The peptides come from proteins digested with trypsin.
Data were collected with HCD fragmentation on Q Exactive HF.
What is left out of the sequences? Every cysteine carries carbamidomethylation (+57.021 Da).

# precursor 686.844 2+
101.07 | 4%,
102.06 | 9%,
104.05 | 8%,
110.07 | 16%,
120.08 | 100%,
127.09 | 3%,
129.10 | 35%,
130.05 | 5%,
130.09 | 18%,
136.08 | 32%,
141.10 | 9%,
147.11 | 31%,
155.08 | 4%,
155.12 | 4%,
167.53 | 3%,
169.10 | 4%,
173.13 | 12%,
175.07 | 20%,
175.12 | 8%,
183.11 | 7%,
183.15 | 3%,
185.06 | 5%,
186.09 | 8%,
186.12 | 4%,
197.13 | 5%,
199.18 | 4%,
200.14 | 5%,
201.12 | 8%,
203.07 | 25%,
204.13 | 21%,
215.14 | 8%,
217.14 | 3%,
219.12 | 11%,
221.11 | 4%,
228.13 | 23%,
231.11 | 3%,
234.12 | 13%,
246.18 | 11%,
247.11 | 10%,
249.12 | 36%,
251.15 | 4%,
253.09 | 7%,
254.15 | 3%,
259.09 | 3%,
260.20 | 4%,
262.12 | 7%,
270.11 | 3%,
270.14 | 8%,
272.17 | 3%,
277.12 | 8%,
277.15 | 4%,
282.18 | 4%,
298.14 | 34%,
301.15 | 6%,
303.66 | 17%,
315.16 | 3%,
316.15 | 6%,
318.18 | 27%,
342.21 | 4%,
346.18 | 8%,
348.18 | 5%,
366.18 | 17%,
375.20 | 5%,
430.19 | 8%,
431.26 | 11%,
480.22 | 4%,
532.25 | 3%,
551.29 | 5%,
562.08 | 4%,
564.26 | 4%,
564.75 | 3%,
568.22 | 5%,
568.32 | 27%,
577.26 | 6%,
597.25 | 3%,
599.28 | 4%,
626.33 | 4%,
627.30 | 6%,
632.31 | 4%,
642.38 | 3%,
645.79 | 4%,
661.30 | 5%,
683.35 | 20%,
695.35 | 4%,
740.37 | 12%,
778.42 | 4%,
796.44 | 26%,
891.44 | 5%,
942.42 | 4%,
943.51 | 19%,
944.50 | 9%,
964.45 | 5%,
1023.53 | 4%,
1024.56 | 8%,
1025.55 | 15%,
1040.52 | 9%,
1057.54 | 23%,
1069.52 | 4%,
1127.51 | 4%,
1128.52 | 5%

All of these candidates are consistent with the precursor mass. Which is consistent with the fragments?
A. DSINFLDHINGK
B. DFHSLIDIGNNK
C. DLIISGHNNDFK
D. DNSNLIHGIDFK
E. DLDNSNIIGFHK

A; DSINFLDHINGK.

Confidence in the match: very high, 99%
Peak assignments: Imm-H (110.07) | Imm-F (120.08) | y1-H2O (129.10) | y1-NH3 (130.09) | y1 (147.11) | SI-CO internal (173.13) | a2 (175.07) | SI-H2O internal (183.11) | b2-H2O (185.06) | y2-H2O (186.12) | IN-CO internal (200.14) | SI internal (201.12) | b2 (203.07) | y2 (204.13) | IN internal (228.13) | NF-CO internal (234.12) | HI internal (251.15) | DH internal (253.09) | NF internal (262.12) | b3-H2O (298.14) | y3-NH3 (301.15) | SIN internal (315.16) | b3 (316.15) | y3 (318.18) | LDH internal (366.18) | INF internal (375.20) | b4 (430.19) | y4 (431.26) | y5-NH3 (551.29) | y5 (568.32) | b5 (577.26) | y6 (683.35) | y7-H2O (778.42) | y7 (796.44) | b8 (942.42) | y8 (943.51) | y9-NH3 (1040.52) | y9 (1057.54)